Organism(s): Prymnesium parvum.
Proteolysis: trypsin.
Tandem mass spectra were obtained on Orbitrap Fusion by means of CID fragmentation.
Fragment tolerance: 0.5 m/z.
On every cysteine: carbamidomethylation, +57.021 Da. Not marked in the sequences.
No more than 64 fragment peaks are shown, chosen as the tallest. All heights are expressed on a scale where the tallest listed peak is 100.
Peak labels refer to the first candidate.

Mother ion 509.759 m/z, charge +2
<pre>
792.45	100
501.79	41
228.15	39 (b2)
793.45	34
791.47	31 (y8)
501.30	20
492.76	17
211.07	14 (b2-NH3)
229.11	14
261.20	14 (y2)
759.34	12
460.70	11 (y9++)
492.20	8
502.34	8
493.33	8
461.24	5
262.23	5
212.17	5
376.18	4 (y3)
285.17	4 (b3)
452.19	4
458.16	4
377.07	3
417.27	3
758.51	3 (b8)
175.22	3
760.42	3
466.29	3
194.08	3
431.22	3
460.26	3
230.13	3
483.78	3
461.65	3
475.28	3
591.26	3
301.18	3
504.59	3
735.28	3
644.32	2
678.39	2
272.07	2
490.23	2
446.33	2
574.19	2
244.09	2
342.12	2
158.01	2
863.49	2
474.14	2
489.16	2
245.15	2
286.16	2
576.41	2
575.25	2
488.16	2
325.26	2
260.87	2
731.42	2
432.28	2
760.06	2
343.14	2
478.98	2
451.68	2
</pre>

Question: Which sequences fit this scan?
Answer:
  VQGGSTIDNK 99%

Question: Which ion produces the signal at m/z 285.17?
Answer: The peak at m/z 285.17 is the ion b3, which here means the first 3 residues (VQG), charge 1+.

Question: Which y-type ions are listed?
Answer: y2, y3, y8 and y9.